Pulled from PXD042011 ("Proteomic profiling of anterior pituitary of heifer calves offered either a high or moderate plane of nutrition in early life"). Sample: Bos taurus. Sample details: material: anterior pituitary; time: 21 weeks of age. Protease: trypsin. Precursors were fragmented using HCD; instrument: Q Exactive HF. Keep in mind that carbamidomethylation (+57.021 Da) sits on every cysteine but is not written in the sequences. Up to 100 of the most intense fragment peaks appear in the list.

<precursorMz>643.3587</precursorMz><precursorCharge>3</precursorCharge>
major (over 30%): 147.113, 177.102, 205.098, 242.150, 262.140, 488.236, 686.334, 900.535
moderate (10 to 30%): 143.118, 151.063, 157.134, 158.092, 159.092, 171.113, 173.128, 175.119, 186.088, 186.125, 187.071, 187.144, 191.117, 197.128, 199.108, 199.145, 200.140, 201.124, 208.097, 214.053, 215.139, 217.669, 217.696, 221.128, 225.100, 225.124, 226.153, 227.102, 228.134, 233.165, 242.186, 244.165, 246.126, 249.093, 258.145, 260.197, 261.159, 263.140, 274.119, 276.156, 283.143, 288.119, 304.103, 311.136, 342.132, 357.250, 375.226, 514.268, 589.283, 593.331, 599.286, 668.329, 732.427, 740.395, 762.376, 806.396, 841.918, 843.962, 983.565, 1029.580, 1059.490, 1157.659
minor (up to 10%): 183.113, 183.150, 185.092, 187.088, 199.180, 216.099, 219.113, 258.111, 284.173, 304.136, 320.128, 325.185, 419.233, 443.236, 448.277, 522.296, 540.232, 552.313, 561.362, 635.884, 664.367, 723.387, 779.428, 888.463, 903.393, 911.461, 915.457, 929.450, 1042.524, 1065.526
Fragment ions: y1+ at 147.113, b2-NH3+ at 225.124, b2+ at 242.150, y2-H2O+ at 242.186, y2+ at 260.197, y4+ at 448.277, y5+ at 561.362, y11++ at 635.884, y15++ at 843.962, y8+ at 900.535, y9+ at 1029.580
Leading candidate: IQETGEIKEPLEISTLK
Probability correct: 0.99
Modified residues: none
Formula: C85H146N20O30
Calculated monoisotopic mass: 1927.0514 Da
Cleavages seen: 8 of 16
Source protein: Vacuolar protein sorting 13 homolog C (VPS13C, E1BPX1)
Residues: 1385-1401
Species: Bos taurus
Observed mass: 1927.054 Da